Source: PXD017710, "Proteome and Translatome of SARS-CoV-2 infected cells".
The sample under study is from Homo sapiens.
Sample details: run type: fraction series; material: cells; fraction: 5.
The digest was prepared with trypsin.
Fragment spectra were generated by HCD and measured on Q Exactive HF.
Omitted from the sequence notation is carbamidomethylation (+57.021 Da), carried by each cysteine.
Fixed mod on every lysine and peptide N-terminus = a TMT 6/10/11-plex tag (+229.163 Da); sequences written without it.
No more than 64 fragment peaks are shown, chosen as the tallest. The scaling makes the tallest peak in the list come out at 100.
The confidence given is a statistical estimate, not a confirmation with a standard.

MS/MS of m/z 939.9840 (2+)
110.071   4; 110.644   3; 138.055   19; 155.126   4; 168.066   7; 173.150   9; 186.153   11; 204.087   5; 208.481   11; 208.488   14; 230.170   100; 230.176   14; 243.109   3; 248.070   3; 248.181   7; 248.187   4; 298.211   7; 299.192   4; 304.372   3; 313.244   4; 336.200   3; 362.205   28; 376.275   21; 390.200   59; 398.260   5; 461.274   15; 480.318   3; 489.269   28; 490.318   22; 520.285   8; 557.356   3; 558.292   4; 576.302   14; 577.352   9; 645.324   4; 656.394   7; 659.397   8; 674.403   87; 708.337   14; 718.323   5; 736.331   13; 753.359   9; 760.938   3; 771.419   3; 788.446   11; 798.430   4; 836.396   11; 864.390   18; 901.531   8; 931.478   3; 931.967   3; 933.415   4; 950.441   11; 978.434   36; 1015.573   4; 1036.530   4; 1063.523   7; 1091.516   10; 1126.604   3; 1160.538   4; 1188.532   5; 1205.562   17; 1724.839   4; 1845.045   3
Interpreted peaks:
230.170  intact tag
243.109  internal QN
248.070  internal SC
362.205  a1+
376.275  y1+
390.200  b1+
461.274  a2+
489.269  b2+
490.318  y2+
558.292  b3-H2O+
576.302  b3+
577.352  y3+
656.394  y4-H2O+
674.403  y4+
708.337  a4+
718.323  b4-H2O+
736.331  b4+
771.419  y5-NH3+
788.446  y5+
836.396  a5+
864.390  b5+
901.531  y6+
950.441  a6+
978.434  b6+
1015.573  y7+
1063.523  a7+
1091.516  b7+
1126.604  y8-NH3+
1188.532  b8-NH3+
1205.562  b8+
Hits:
- CVSCQNLNPSNK (0.99)
Molecular formula: C71[13C]8H133N21[15N]2O25S2
Monoisotopic mass: 1877.9493 Da
Bonds covered: 11 of 11
Protein: E3 SUMO-protein ligase RanBP2 (RANBP2, P49792)